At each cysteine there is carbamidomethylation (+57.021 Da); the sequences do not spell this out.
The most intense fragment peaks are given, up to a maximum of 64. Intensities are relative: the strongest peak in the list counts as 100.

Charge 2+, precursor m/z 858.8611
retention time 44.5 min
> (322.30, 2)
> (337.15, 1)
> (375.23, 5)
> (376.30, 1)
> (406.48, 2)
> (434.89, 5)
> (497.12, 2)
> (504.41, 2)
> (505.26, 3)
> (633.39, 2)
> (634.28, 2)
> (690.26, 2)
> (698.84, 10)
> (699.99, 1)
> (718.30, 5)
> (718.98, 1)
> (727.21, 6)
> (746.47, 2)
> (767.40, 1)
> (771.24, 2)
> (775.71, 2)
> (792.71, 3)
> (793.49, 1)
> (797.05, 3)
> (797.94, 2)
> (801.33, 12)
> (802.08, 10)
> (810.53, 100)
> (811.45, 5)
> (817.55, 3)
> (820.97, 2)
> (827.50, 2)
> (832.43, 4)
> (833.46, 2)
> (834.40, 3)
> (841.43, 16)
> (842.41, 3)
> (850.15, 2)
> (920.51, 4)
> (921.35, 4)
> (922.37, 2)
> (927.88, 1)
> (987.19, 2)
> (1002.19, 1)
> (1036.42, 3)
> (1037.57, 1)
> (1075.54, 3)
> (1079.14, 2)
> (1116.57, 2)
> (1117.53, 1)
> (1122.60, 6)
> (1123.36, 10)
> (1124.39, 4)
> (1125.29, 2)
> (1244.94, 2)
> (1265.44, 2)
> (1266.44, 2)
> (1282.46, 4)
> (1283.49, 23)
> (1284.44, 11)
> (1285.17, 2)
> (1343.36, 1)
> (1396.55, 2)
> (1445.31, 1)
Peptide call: S(+79.97)PGLCSDSSLEESLR
Chance of being right: 99%
Modifications: phosphorylation on S1
Elemental formula: C65H110N19O31PS
Precursor mass error: +0.2 ppm
Bond coverage: 7 of 14
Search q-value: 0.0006
Protein: Zinc finger protein 318 (Znf318, Q99PP2)
Position in protein: 167-181
Observed mass: 1715.708 Da
Residues whose order the peaks leave open: S1-L4, S6-D7, S13-R15
Identified fragments:
y3 +SLR 375.23
y4 +E 504.41
y5 +E 633.39
y6 +L 746.47
y8 +SS 920.51
y10 +SD 1122.60
y11 +C 1282.46
b7 797.05
y11-NH3 1265.44
b4-H3PO4 337.15
b5-H3PO4 497.12
y3 iso1 376.30
b7 iso1 797.94
y11-NH3 iso1 1266.44

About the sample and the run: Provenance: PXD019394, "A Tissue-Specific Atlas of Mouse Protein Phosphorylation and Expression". The analysed material came from Mus musculus. enzyme=trypsin. Peptides were fragmented with CID and the spectra were recorded on LTQ Orbitrap. Fragments were measured at unit resolution, so match them within 0.5 m/z.